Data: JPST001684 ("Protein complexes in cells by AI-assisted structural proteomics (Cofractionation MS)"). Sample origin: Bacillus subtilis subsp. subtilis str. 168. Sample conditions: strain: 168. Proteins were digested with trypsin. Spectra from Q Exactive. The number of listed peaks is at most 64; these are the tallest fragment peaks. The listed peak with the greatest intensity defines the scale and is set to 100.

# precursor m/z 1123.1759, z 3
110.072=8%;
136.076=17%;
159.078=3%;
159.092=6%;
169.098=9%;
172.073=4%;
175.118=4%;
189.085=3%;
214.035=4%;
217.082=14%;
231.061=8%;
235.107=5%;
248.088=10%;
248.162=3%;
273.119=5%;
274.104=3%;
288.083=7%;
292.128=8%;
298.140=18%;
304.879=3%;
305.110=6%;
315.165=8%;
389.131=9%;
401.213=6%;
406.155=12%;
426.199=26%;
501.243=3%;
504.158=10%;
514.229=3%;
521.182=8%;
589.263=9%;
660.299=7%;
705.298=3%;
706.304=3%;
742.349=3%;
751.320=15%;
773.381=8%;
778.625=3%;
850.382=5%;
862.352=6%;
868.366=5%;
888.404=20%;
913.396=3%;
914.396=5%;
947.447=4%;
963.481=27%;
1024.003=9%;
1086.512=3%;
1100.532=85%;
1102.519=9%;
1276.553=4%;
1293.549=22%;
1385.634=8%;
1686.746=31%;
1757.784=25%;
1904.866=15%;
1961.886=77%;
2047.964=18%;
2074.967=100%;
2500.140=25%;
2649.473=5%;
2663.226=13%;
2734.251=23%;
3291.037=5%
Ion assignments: y2 +ND = 248.088, y3 +G = 305.110, y4 +T = 406.155, y5 +D = 521.182, y7 +AL = 705.298, y8 +Y = 868.366, y12 = 1293.549, b6 = 751.320, b7 +V = 850.382, b8 +L = 963.481, b9 +H = 1100.532, b12 +PMG = 1385.634, b14 +WD = 1686.746, b15 +A = 1757.784, b16 +F = 1904.866, b17 +G = 1961.886, b18 +L = 2074.967, b19(2+) +P = 1086.512, b22 +AEQ = 2500.140, b23 +Y = 2663.226, b24 +A = 2734.251, y2-NH3 = 231.061, y3-NH3 = 288.083, y4-NH3 = 389.131, y5-NH3 = 504.158, y12-NH3 = 1276.553, internal-TG = 159.078, internal-PA = 169.098, internal-GN = 172.073, internal-DT-CO = 189.085, internal-DT = 217.082, internal-YA = 235.107, internal-TGN = 273.119, internal-DTG = 274.104, internal-QY = 292.128, internal-PAE = 298.140, internal-PAEQ = 426.199, internal-PAEQY = 589.263, internal-PAEQYA = 660.299, H immonium = 110.072, Y immonium = 136.076, W immonium = 159.092
What it could be:
1. RMQGYDVLHPMGWDAFGLPAEQYALDTGND | 0.99
Modified residues: none | Theoretical neutral mass: 3366.5074 Da | Matched intensity: 84% | Backbone bonds with an ion: 18 of 29 | Taxon: Bacillus subtilis | Measured neutral mass: 3366.506 Da | Cleavage: one end was not made by the enzyme | Stretches of unproven order: R1-D6, P10-G12, W13-D14, A20-Q22, N29-D30